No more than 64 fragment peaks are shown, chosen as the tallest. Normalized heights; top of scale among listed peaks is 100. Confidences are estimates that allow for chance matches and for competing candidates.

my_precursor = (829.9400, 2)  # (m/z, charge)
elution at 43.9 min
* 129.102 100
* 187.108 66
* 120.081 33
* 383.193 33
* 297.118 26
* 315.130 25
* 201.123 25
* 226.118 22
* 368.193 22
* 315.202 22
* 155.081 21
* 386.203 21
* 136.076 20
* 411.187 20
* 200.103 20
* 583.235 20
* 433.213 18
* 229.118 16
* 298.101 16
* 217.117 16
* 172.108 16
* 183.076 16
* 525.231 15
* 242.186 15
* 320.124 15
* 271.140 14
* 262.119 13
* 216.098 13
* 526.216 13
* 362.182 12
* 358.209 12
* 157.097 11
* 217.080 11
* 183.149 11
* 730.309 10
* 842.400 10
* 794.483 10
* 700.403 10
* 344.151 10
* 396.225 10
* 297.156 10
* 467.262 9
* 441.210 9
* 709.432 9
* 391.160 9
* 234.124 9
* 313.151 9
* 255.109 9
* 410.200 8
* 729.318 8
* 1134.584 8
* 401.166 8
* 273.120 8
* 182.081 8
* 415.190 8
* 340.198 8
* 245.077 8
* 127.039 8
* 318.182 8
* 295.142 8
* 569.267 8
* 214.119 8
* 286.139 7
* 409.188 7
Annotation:
187.108 y2
315.202 y3
700.403 y8
200.103 b2
315.130 b3
183.076 b2-NH3
297.118 b3-H2O
298.101 b3-NH3
410.200 b4-H2O
411.187 b4-NH3
525.231 b5-H2O
526.216 b5-NH3
583.235 b6-NH3
729.318 b7-H2O
730.309 b7-NH3
842.400 b8-H2O
172.108 a2
214.119 internal VGG
216.098 internal GAS
273.120 internal GGAS
286.139 internal IDG
318.182 internal GFL
320.124 internal DGF
401.166 internal DIDG
120.081 imm(F)
Ranked matches:
- QADIDGFLVGGASLKPA: 0.90
Modifications: none
Monoisotopic mass: 1657.8675 Da
Mass error: -1.3 ppm
Bonds covered: 5 of 16
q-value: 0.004
Order not fixed by the main ion series: Q1-A2, I4-V9, G10-L14, P16-A17

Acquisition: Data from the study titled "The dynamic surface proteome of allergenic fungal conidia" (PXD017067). Recorded for this sample: organism: Alternaria alternata; material: resting conidia. Enzymatic digestion was performed using trypsin. Spectra were acquired on Q Exactive.